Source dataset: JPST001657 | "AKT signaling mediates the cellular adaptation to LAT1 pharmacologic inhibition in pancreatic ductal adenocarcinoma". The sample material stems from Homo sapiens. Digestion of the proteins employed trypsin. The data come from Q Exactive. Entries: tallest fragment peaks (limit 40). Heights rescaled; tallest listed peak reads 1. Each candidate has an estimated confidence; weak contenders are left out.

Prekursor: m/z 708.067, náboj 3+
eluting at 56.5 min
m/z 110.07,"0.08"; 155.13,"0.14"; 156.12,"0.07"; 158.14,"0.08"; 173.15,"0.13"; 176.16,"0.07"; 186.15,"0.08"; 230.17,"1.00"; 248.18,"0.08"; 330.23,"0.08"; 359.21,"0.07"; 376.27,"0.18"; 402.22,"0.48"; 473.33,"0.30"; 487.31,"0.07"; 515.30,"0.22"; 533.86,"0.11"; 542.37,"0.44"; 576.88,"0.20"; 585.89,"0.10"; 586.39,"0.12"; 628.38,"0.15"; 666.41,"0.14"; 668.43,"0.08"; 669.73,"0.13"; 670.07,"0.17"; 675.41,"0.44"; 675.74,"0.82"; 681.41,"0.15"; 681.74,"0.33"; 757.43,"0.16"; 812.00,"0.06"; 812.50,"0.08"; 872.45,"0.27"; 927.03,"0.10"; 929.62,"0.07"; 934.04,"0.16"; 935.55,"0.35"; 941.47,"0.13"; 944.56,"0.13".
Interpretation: [+229.1629]-GDLLEDS[+79.9663]PK[+229.1629]RPK[+229.1629] (very high)
Molecular formula: C82[13C]12H160N20[15N]3O29P
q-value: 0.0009
From protein: Hepatoma-derived growth factor (HDGF, P51858)
Organism: Homo sapiens
Neutral mass: 2121.179 Da
Cleavage: one end was not made by the enzyme
Order not shown by the fragments: G1-D2, P8-R10
Ion assignments:
230.17	cleaved tag
376.27	y1
402.22	b2
473.33	y2
487.31	a3
515.30	b3
533.86	y5-NH3++
542.37	y5++
576.88	y6-H3PO4++
628.38	b4
675.41	precursor-H3PO4+++
675.74	precursor-H3PO4+++ iso1
757.43	b5
812.00	y10-H3PO4++
812.50	y10-H3PO4++ iso1
872.45	b6
941.47	b7-H3PO4